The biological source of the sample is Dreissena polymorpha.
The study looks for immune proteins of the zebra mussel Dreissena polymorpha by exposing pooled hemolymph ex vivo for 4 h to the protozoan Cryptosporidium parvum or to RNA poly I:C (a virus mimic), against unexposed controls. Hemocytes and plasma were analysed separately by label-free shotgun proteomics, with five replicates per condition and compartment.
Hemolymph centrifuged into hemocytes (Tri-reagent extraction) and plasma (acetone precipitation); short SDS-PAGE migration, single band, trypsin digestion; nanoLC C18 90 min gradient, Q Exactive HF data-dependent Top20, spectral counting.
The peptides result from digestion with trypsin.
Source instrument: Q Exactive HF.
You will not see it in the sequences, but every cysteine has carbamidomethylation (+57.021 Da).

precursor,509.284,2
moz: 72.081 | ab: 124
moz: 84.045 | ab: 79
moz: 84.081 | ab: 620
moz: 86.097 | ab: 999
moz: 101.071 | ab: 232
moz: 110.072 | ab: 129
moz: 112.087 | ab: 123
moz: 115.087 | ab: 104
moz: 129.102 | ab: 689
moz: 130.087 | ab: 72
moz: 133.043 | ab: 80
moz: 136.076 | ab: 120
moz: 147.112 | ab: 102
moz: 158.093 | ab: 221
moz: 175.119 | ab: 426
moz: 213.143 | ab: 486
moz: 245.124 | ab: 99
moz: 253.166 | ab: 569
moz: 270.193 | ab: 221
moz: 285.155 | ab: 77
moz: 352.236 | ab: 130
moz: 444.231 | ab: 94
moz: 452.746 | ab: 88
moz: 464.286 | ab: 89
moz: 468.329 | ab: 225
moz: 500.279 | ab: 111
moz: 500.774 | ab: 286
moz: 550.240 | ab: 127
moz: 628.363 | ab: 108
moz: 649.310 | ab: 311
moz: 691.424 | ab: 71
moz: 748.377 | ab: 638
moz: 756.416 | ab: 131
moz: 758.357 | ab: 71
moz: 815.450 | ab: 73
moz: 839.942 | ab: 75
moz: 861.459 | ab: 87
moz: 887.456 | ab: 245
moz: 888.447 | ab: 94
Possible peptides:
1) IRVVCQSR (99%)
Formula: C41H76N16O12S; Share of listed intensity explained: 66%; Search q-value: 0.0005; Measured neutral mass: 1016.553 Da; Residues the ladder does not order: none
Peaks accounted for: imm(L/I) = 86.097, y6 = 748.377, b2-NH3 = 253.166, y1 = 175.119, y5 = 649.310, prec-NH3 2+ = 500.774, y7-NH3 = 887.456, imm(Q) = 101.071, b4 = 468.329, y1-NH3 = 158.093, b2 = 270.193, b6 = 756.416, b3-NH3 = 352.236, y4 = 550.240, imm(V) = 72.081, imm(R-NH3) = 112.087, prec-H2O 2+ = 500.279, b5 = 628.363, y2-NH3 = 245.124, y7-NH3 2+ = 444.231, y7 2+ = 452.746, imm(C(cam)) = 133.043, imm(Q-NH3) = 84.045